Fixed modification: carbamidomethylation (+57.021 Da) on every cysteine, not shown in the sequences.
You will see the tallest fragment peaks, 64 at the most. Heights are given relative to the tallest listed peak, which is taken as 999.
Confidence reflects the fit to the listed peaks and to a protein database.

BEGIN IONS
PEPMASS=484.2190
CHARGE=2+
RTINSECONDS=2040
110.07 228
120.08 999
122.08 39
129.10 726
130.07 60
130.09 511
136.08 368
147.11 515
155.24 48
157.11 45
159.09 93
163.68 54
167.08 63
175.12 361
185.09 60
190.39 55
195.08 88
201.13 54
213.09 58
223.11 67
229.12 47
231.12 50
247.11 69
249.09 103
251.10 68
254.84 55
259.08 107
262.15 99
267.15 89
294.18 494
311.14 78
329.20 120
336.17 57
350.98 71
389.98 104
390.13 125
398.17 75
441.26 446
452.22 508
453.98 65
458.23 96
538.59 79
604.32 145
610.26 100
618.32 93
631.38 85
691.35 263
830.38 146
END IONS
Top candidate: M(ox)ESYFFK
P(correct): 0.99
Mods: oxidation on M1
Calculated mass: 966.4157 Da
Precursor mass error: +8.0 ppm
Share of listed intensity explained: 67%
Backbone bonds with an ion: 5 of 6
Protein match: Pleckstrin homology domain-containing family S member 1 (PLEKHS1, Q5SXH7)
Organism: Homo sapiens
Marked peaks: Imm-F 120.08, y1-H2O 129.10, y1-NH3 130.09, Imm-Y 136.08, y1 147.11, b2-CH4SO 213.09, int(SY-CO) 223.11, a2 249.09, int(SY) 251.10, b2-H2O 259.08, y2 294.18, int(YF) 311.14, y3 441.26, p-CH4SO^2 452.22, y4 604.32, b5-CH4SO 610.26, y5 691.35

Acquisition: Source species: Homo sapiens. Fragmentation | HCD.